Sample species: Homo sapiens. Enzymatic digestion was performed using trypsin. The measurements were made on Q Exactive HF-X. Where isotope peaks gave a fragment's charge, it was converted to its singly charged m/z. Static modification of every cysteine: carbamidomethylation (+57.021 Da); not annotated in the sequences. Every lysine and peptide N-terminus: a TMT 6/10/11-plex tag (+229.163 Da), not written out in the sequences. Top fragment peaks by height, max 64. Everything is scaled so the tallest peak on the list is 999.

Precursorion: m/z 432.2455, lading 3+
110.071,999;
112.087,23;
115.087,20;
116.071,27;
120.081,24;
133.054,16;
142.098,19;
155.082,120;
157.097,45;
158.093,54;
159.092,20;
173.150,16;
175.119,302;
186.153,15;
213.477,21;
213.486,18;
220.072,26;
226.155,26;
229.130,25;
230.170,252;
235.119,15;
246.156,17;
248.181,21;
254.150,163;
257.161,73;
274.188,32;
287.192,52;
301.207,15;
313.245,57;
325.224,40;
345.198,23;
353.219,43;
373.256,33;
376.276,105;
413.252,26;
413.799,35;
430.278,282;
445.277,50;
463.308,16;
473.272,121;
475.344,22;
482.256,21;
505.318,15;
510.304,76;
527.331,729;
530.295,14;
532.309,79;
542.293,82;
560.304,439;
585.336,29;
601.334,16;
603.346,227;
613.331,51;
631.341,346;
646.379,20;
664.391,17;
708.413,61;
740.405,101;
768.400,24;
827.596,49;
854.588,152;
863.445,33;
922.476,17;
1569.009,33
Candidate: GWSAHPGVVR (0.99)
Modifications: only the fixed ones
Precursor mass error: +0.1 ppm
Matched intensity: 82%
Cleavages seen: 9 of 9
Protein: Aldehyde dehydrogenase family 16 member A1 (ALDH16A1, Q8IZ83)
Position in protein: 92-101
Measured neutral mass: 1293.715 Da
Labelled peaks: imm. H 110.071; imm. R-NH3 112.087; internal-PG 155.082; internal-GV 157.097; y(1)-NH3 158.093; imm. W 159.092; y(1) 175.119; tag ion 230.170; internal-HP 235.119; internal-PGV 254.150; y(2)-NH3 257.161; y(2) 274.188; b(1) 287.192; internal-PGVV 353.219; y(3) 373.256; y(4)-NH3 413.252; y(4) 430.278; a(2) 445.277; b(2) 473.272; y(5)-NH3 510.304; y(5) 527.331; a(3) 532.309; b(3)-H2O 542.293; b(3) 560.304; a(4) 603.346; b(4)-H2O 613.331; b(4) 631.341; y(6) 664.391; a(5) 740.405; b(5) 768.400; b(7) 922.476